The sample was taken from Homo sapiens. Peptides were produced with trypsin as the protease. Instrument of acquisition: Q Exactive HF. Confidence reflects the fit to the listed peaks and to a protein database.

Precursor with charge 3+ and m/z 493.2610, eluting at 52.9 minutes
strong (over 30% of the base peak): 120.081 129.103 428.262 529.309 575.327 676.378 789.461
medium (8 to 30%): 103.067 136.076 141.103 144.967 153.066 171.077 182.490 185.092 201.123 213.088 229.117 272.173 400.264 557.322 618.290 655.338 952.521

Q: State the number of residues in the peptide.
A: Residue count: 12.

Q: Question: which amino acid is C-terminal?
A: Arginine (R).

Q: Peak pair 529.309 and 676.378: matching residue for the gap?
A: Measured gap 147.069 versus residue mass 147.068: a match to phenylalanine (F).

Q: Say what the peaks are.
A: y2 at 272.17; y3 at 400.26; y4 at 529.31; y5 at 676.38; y6 at 789.46; y7 at 952.52; y10 2+ at 655.34; a2 at 141.10; int(PD-CO) at 185.09; int(DL-CO) at 201.12; int(PD) at 213.09; int(DL) at 229.12; immonium F at 120.08; immonium Y at 136.08

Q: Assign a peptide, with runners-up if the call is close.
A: APDLEYLFEKPR
Chance of being right: 99%
Alternative assignments: none close

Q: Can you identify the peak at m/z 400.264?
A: The signal at m/z 400.264 is annotated y3: the last 3 residues (KPR), charge 1+.

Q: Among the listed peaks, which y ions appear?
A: y2, y3, y4, y5, y6, y7 and y10.

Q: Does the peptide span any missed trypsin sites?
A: No missed sites.

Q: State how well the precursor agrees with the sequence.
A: We calculate m/z 493.2610, so the error is -0.1 ppm.